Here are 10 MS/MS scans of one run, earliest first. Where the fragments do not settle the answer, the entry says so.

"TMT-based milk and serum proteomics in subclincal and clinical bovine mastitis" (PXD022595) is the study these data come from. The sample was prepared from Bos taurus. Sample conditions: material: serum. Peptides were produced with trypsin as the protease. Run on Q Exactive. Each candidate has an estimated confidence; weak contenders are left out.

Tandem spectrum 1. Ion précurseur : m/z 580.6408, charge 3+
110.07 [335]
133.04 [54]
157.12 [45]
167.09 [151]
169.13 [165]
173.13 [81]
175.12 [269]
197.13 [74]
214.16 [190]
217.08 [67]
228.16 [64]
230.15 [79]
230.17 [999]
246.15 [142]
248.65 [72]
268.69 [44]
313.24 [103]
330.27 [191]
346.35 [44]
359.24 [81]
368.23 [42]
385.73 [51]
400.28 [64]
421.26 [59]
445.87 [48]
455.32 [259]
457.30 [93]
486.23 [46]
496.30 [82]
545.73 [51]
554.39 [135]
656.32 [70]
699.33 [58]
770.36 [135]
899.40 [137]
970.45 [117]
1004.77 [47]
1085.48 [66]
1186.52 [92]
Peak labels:
| m/z | ion |
|---|---|
| 230.17 | intact tag |
| 110.07 | immonium H |
| 175.12 | y1 |
| 455.32 | b2 |
| 330.27 | a1 |
| 169.13 | int. PV-CO |
| 246.15 | y2 |
| 899.40 | y7 |
| 554.39 | b3 |
| 970.45 | y8 |
| 1186.52 | y10 |
| 496.30 | y4 |
| 359.24 | y3 |
| 197.13 | int. PV |
| 248.65 | y4++ |
| 656.32 | y5 |
| 217.08 | int. TD |
| 1085.48 | y9 |
| 228.16 | b2++ |
| 133.04 | immonium C(cam) |
| 385.73 | b5++ |
| 268.69 | b3-H2O++ |
Rank 1: K(tmt)PVTDAENC(cam)HLAR (95%) / (tmt)-KPVTDAENC(cam)HLAR (5%)
Same sequence; the site is what is uncertain.
Mods: a TMT 6/10/11-plex tag on K1 and carbamidomethylation on C9
Chemical formula: C70[13C]4H123N22[15N]O23S
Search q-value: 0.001
Neutral mass: 1738.901 Da

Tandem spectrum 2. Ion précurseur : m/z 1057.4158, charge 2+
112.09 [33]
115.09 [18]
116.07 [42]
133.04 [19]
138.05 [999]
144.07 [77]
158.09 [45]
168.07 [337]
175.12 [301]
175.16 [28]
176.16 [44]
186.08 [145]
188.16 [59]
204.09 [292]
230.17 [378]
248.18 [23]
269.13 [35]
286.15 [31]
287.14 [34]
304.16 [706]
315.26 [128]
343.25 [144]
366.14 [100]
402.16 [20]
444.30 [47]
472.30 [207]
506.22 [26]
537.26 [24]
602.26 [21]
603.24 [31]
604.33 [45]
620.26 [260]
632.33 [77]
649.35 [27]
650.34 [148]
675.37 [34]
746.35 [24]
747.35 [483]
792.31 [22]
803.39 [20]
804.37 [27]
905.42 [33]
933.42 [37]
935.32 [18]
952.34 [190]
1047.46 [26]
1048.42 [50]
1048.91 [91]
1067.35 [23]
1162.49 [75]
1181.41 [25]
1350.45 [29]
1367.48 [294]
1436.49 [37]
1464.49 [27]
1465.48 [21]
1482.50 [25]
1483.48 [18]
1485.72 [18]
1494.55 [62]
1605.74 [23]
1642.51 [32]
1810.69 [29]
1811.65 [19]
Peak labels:
| m/z | ion |
|---|---|
| 304.16 | y2 |
| 747.35 | b4 |
| 230.17 | intact tag |
| 175.12 | y1 |
| 1367.48 | y12 |
| 620.26 | y5 |
| 472.30 | b2 |
| 952.34 | y8 |
| 343.25 | b1 |
| 315.26 | a1 |
| 1048.91 | prec-NH3++ |
| 632.33 | b3 |
| 1162.49 | b8 |
| 1494.55 | b11 |
| 444.30 | a2 |
| 158.09 | y1-NH3 |
| 604.33 | a3 |
| 933.42 | b6 |
| 287.14 | y2-NH3 |
| 905.42 | a6 |
| 112.09 | immonium R-NH3 |
| 603.24 | y5-NH3 |
| 286.15 | y2-H2O |
| 1350.45 | y12-NH3 |
| 1810.69 | b14 |
| 1464.49 | y13-H2O |
| 804.37 | b5 |
| 506.22 | y4 |
| 1047.46 | b7 |
| 1482.50 | y13 |
| 1181.41 | y10 |
| 792.31 | y7 |
| 1465.48 | y13-NH3 |
| 602.26 | y5-H2O |
| 402.16 | y3-NH3 |
| 133.04 | immonium C(cam) |
| 935.32 | y8-NH3 |
Rank 1: (tmt)-LEC(cam)N(deam)GENDC(cam)GDNSDER (99%)
Mods: a TMT 6/10/11-plex tag on the N-terminus, carbamidomethylation on C3, deamidation on N4 and carbamidomethylation on C9
Chemical formula: C76[13C]4H125N24[15N]O38S2
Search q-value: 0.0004
Neutral mass: 2112.817 Da

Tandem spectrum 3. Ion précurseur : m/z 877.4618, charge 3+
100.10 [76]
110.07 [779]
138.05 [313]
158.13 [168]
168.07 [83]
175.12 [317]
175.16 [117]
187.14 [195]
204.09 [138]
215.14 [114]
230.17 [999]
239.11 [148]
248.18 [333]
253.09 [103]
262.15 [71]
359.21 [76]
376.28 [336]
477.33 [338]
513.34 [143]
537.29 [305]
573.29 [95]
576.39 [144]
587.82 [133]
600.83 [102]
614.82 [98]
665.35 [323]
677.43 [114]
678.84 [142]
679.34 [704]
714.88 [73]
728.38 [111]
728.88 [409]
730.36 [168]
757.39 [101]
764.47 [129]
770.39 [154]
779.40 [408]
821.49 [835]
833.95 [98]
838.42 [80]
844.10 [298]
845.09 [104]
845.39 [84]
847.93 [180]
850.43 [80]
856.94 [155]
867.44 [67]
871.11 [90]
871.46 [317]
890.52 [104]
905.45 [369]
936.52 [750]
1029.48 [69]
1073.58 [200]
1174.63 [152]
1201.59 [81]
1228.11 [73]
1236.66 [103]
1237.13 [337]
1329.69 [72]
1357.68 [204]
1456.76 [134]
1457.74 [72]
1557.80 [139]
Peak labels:
| m/z | ion |
|---|---|
| 230.17 | intact tag |
| 821.49 | y6 |
| 110.07 | immonium H |
| 936.52 | y7 |
| 679.34 | b8++ |
| 728.88 | b9++ |
| 779.40 | b10++ |
| 905.45 | b12++ |
| 477.33 | y2 |
| 376.28 | y1 |
| 871.46 | prec-H2O+++ |
| 537.29 | y8++ |
| 1357.68 | b8 |
| 1073.58 | y8 |
| 847.93 | b11++ |
| 770.39 | b10-H2O++ |
| 1174.63 | y9 |
| 239.11 | int. TH |
| 576.39 | y3 |
| 1557.80 | b10 |
| 587.82 | y9++ |
| 764.47 | y5 |
| 677.43 | y4 |
| 253.09 | int. HD |
| 614.82 | b7++ |
| 1329.69 | a8 |
Rank 1: (tmt)-SK(tmt)GSYSC(cam)EVTHDGSTVTK(tmt) (75%) / other (25%)
Neutral mass: 2629.364 Da

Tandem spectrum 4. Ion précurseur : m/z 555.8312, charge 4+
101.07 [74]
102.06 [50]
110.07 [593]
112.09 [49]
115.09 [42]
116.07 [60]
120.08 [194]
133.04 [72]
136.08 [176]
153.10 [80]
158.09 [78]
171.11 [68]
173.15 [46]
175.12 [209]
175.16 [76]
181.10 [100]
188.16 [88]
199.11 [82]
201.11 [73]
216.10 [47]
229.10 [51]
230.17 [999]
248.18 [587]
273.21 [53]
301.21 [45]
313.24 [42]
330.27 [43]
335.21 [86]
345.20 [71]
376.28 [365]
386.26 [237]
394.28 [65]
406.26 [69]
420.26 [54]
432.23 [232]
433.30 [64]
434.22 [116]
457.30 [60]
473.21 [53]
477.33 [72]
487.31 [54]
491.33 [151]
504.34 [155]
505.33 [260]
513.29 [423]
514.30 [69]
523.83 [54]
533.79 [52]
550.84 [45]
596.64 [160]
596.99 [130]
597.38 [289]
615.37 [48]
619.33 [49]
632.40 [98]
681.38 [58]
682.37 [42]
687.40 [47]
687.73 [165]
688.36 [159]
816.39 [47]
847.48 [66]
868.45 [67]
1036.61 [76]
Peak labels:
| m/z | ion |
|---|---|
| 230.17 | intact tag |
| 110.07 | immonium H |
| 513.29 | b5++ |
| 376.28 | y1 |
| 120.08 | immonium F |
| 491.33 | y4++ |
| 345.20 | b1 |
| 681.38 | int. K(tmt)HAD |
| 420.26 | b3++ |
| 619.33 | b7++ |
Rank 1: (tmt)-DK(tmt)HADPDFTK(tmt)K(tmt) picked at isotope +2 (99%)
Mods: a TMT 6/10/11-plex tag on the N-terminus, a TMT 6/10/11-plex tag on K2, a TMT 6/10/11-plex tag on K10 and a TMT 6/10/11-plex tag on K11
Chemical formula: C89[13C]16H168N20[15N]4O27
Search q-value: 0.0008
Neutral mass: 2219.296 Da (M+2 peak)

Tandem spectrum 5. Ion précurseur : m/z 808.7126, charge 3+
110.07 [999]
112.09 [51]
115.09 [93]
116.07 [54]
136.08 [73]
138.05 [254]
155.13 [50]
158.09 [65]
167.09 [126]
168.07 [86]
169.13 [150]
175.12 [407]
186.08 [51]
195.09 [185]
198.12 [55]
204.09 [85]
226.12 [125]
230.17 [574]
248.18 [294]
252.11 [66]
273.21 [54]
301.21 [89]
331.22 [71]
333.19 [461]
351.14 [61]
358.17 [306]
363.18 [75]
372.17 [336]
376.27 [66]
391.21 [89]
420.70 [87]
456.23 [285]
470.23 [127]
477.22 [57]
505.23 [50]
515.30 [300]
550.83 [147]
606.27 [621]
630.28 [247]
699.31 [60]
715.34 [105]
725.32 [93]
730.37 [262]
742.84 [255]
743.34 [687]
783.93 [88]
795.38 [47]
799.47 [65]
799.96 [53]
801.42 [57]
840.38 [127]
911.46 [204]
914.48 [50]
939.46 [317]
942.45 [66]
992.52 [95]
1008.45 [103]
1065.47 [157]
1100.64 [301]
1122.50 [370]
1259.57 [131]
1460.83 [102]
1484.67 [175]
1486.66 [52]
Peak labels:
| m/z | ion |
|---|---|
| 110.07 | immonium H |
| 743.34 | b4 |
| 606.27 | b3 |
| 230.17 | intact tag |
| 333.19 | y3 |
| 175.12 | y1 |
| 1122.50 | y11 |
| 372.17 | b4++ |
| 939.46 | b6 |
| 742.84 | y14++ |
| 630.28 | y12++ |
| 911.46 | a6 |
| 195.09 | int. HG |
| 1484.67 | y14 |
| 1065.47 | y10 |
| 1259.57 | y12 |
| 470.23 | b6++ |
| 840.38 | b5 |
| 167.09 | int. HG-CO |
| 226.12 | int. PQ |
| 715.34 | a4 |
| 1008.45 | y9 |
| 725.32 | b4-H2O |
| 420.70 | b5++ |
| 363.18 | int. PQH |
| 331.22 | b1 |
| 252.11 | int. HGG |
| 158.09 | y1-NH3 |
| 477.22 | int. PQHGG |
| 198.12 | int. PQ-CO |
| 112.09 | immonium R-NH3 |
| 505.23 | y5 |
Rank 1: (tmt)-TC(cam)DHPVPQHGGPFC(cam)VGDGTR picked at isotope +1 (99%)
Mods: a TMT 6/10/11-plex tag on the N-terminus, carbamidomethylation on C2 and carbamidomethylation on C14
Chemical formula: C99[13C]4H156N31[15N]O32S2
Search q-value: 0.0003
Neutral mass: 2423.116 Da (M+1 peak)

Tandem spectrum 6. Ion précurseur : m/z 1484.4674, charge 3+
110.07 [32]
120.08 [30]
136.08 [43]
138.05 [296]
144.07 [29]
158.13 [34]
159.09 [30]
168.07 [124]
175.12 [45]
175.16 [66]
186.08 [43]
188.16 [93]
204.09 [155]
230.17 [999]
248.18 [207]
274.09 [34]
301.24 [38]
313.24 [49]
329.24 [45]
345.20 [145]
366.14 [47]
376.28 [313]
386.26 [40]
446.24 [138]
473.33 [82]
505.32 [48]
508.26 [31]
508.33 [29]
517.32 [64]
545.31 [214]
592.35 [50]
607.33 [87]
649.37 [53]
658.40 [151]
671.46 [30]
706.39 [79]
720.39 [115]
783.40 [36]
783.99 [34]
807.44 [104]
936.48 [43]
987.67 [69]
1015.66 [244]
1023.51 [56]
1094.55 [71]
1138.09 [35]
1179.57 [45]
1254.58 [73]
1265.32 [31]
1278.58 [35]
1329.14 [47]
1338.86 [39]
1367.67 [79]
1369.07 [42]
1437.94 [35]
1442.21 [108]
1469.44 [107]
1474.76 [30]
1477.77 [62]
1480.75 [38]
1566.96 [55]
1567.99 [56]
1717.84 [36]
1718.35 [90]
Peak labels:
| m/z | ion |
|---|---|
| 230.17 | intact tag |
| 376.28 | y1 |
| 1015.66 | b5 |
| 545.31 | b3 |
| 658.40 | b4 |
| 345.20 | b1 |
| 446.24 | b2 |
| 1442.21 | y24++ |
| 807.44 | y6 |
| 1718.35 | y29++ isotope |
| 1367.67 | y11 |
| 706.39 | y5 |
| 1254.58 | y10 |
| 1094.55 | y9 |
| 517.32 | a3 |
| 1477.77 | prec-H2O+++ |
| 1023.51 | y8 |
| 1566.96 | b10 |
| 649.37 | y4 |
| 592.35 | y3 |
| 505.32 | y2 |
| 1329.14 | y22++ |
| 1179.57 | y19++ |
| 936.48 | y7 |
| 1369.07 | y33+++ |
| 1338.86 | b8 |
| 1480.75 | y12 |
| 1717.84 | y29++ |
| 1437.94 | b9 |
| 783.99 | b10++ |
| 671.46 | int. TVIK(tmt) |
| 120.08 | immonium F |
| 508.33 | b5++ |
Rank 1: (tmt)-DTVIK(tmt)PLLVEPEGIEREETFNTLLC(cam)ASETGGSEK(tmt) picked at isotope +2 (98%)
Mods: a TMT 6/10/11-plex tag on the N-terminus, a TMT 6/10/11-plex tag on K5, carbamidomethylation on C25 and a TMT 6/10/11-plex tag on K34
Chemical formula: C186[13C]12H325N44[15N]3O65S
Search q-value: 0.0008
Neutral mass: 4450.380 Da (M+2 peak)

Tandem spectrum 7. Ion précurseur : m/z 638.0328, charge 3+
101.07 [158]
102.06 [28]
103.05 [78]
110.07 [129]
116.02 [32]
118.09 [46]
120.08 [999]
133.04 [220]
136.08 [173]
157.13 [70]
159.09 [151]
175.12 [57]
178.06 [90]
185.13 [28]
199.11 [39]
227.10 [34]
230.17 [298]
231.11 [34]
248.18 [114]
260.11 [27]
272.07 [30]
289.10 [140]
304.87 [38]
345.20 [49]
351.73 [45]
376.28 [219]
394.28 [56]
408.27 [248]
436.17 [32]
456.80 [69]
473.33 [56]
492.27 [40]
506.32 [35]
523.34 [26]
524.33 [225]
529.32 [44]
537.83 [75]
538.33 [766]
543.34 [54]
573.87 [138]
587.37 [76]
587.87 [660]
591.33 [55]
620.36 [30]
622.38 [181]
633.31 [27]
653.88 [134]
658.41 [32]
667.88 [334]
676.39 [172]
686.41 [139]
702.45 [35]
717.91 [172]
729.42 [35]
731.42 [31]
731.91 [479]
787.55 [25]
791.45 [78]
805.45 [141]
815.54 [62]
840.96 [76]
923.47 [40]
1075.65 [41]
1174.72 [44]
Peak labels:
| m/z | ion |
|---|---|
| 120.08 | immonium F |
| 538.33 | b5++ |
| 587.87 | b6++ |
| 731.91 | b8++ |
| 667.88 | b7++ |
| 230.17 | intact tag |
| 408.27 | b3++ |
| 133.04 | immonium C(cam) |
| 136.08 | immonium Y |
| 101.07 | immonium Q |
| 805.45 | b9++ |
| 289.10 | int. C(cam)Q |
| 840.96 | b10++ |
| 157.13 | int. AI-CO |
| 456.80 | b4++ |
| 815.54 | b3 |
| 345.20 | b1 |
| 118.09 | y1 |
| 351.73 | b2++ |
| 1174.72 | b6 |
| 1075.65 | b5 |
| 702.45 | b2 |
| 436.17 | int. C(cam)QF |
| 185.13 | int. AI |
| 260.11 | int. VC(cam) |
| 787.55 | a3 |
Rank 1: (tmt)-DK(tmt)LPYVC(cam)QFAIV picked at isotope +1 (99%)
Mods: a TMT 6/10/11-plex tag on the N-terminus, a TMT 6/10/11-plex tag on K2 and carbamidomethylation on C7
Chemical formula: C84[13C]8H145N17[15N]2O22S
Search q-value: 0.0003
Neutral mass: 1911.077 Da (M+1 peak)

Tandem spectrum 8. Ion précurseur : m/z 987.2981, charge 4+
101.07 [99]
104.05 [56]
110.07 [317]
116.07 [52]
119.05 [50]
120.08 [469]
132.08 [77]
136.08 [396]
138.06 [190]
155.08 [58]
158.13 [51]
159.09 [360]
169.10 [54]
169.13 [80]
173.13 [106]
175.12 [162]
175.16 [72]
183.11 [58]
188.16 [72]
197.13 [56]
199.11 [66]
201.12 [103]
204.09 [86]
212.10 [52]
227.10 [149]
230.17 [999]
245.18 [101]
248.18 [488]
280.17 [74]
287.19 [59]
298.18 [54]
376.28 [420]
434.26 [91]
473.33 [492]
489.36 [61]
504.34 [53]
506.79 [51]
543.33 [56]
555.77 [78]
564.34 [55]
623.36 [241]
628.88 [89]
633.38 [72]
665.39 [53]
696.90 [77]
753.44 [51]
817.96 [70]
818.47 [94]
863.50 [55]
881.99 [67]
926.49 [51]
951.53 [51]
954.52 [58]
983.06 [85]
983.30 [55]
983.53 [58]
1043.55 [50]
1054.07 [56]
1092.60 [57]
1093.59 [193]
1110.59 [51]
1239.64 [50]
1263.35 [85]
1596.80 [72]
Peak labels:
| m/z | ion |
|---|---|
| 230.17 | intact tag |
| 120.08 | immonium F |
| 376.28 | y1 |
| 623.36 | b7++ |
| 1093.59 | y8 |
| 101.07 | immonium Q |
| 434.26 | b2 |
| 696.90 | b8++ |
| 817.96 | b10++ |
| 881.99 | b11++ |
| 287.19 | b1 |
| 1054.07 | b14++ |
| 104.05 | immonium M |
| 564.34 | y3 |
| 863.50 | y12++ |
| 665.39 | y4 |
| 1110.59 | b15++ |
| 753.44 | b9++ |
| 951.53 | b19+++ |
| 1239.64 | b18-NH3++ |
Rank 1: (tmt)-GFPIK(tmt)EDFLEQSEQLFGAK(tmt)PMSLTGMK(tmt) picked at isotope +1 (98%)
Mods: a TMT 6/10/11-plex tag on the N-terminus, a TMT 6/10/11-plex tag on K5, a TMT 6/10/11-plex tag on K19 and a TMT 6/10/11-plex tag on K27
Chemical formula: C169[13C]16H294N36[15N]4O49S2
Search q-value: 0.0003
Neutral mass: 3945.163 Da (M+1 peak)

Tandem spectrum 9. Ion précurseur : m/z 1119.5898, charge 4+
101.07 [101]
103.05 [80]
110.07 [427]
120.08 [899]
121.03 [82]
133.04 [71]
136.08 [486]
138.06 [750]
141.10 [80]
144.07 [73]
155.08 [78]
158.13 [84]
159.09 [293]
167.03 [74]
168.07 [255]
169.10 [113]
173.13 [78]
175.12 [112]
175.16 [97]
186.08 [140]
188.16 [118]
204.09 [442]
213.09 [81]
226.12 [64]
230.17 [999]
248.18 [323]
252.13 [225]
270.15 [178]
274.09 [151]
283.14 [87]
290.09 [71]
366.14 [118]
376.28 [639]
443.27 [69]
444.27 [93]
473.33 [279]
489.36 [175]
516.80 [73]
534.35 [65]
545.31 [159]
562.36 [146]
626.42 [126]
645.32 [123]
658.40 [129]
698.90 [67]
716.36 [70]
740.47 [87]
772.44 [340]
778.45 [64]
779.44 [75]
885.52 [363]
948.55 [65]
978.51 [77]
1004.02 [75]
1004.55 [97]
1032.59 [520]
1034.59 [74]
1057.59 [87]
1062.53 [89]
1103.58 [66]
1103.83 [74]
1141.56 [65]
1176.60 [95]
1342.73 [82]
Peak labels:
| m/z | ion |
|---|---|
| 230.17 | intact tag |
| 120.08 | immonium F |
| 376.28 | y1 |
| 1032.59 | b7 |
| 110.07 | immonium H |
| 885.52 | b6 |
| 772.44 | b5 |
| 159.09 | immonium W |
| 252.13 | int. PAT-H2O |
| 270.15 | int. PAT |
| 489.36 | y2 |
| 545.31 | b3 |
| 658.40 | b4 |
| 626.42 | y3 |
| 645.32 | int. PATLFD |
| 101.07 | immonium Q |
| 444.27 | b2 |
| 740.47 | y4 |
| 133.04 | immonium C(cam) |
Rank 1: (tmt)-VDTINLFPATLFDALMVAQNP(ox)GQWMLSC(cam)QNLNHLK(tmt) picked at isotope +1 (30%) / (tmt)-VDTINLFPATLFDALMVAQNPGQWM(ox)LSC(cam)QNLNHLK(tmt) picked at isotope +1 (25%) / (tmt)-VDTINLFPATLFDALM(ox)VAQNPGQWMLSC(cam)QNLNHLK(tmt) picked at isotope +1 (25%) / other (20%)
Same sequence; the site is what is uncertain.
Neutral mass: 4474.330 Da (M+1 peak)

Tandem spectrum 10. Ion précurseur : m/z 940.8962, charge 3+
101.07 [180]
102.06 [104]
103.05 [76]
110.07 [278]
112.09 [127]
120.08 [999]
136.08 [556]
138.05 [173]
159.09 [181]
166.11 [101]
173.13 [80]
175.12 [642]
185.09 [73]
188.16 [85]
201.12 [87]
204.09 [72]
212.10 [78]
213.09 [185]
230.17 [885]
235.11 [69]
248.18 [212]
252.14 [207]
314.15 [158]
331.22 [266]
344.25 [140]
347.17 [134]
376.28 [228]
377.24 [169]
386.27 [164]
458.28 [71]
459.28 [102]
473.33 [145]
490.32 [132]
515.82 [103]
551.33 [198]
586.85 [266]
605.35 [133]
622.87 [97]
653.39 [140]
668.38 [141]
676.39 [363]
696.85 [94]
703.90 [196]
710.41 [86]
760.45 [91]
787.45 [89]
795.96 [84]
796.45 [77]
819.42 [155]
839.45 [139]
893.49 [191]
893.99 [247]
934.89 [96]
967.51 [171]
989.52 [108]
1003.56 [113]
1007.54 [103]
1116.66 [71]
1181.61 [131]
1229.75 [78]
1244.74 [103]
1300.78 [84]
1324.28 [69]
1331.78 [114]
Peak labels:
| m/z | ion |
|---|---|
| 230.17 | intact tag |
| 175.12 | y1 |
| 136.08 | immonium Y |
| 586.85 | b9++ |
| 551.33 | b8++ |
| 703.90 | b11++ |
| 386.27 | b1 |
| 668.38 | b10++ |
| 347.17 | y3 |
| 112.09 | immonium R-NH3 |
| 1003.56 | y7 |
| 102.06 | immonium E |
| 515.82 | b7++ |
| 459.28 | b6++ |
| 934.89 | prec-NH3+++ |
| 760.45 | b12++ |
| 787.45 | b13-NH3++ |
| 795.96 | b13++ |
| 1300.78 | y10 |
| 1229.75 | y9 |
| 1116.66 | y8 |
Rank 1: (tmt)-RPYTVAIAAYALALLGK(tmt)LEGDR picked at isotope +1 (99%)
Mods: a TMT 6/10/11-plex tag on the N-terminus and a TMT 6/10/11-plex tag on K17
Chemical formula: C124[13C]8H217N31[15N]2O34
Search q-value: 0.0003
Neutral mass: 2819.667 Da (M+1 peak)